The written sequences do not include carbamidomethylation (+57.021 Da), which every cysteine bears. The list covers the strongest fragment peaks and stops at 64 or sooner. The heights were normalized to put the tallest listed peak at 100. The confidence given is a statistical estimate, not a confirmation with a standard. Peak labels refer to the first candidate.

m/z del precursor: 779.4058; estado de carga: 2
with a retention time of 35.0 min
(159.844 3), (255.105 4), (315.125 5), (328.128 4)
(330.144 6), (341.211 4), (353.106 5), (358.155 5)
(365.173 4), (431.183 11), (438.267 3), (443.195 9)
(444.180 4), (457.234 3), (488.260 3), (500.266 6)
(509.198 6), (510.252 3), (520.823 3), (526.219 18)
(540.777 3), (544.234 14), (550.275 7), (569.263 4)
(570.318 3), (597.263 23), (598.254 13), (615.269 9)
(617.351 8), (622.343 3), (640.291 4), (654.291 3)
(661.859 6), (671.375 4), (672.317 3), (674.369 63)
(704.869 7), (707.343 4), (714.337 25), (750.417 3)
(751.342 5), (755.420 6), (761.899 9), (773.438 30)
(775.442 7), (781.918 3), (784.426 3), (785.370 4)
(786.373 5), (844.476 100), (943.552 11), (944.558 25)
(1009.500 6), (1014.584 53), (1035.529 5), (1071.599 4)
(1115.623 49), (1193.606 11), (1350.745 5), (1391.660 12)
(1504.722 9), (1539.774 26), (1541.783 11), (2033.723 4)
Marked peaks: 617.351 = y5, 674.369 = y6 +G, 773.438 = y7 +V, 844.476 = y8 +A, 943.552 = y9 +V, 1014.584 = y10 +A, 1115.623 = y11 +T, 622.343 = y12^2 +Q, 315.125 = b3 +(+42.01)-ASN, 443.195 = b4 +Q, 544.234 = b5 +T, 615.269 = b6 +A, 714.337 = b7 +V, 785.370 = b8 +A, 755.420 = y7-H2O, 526.219 = b5-H2O, 597.263 = b6-H2O, 598.254 = b6-NH3
ID: (+42.01)-ASNQTAVAVGLEDLK
How sure: 0.99
PTMs: acetylation on the N-terminus; Explained intensity: 61%; Bond coverage: 8 of 14; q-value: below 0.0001; Source protein: Clavaminate synthase-like protein (PDIGIT_LOCUS12517, A0A9W4UNQ8); Species: Periconia digitata; Neutral mass: 1556.797 Da; Order not shown by the fragments: A1-N3, L11-K15

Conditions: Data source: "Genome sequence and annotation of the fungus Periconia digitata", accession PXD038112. Sample: Periconia digitata. Sample conditions: strain: Y3 (CNCM I-4278); material: mycelium. The protease used was trypsin. Which instrument? timsTOF Pro.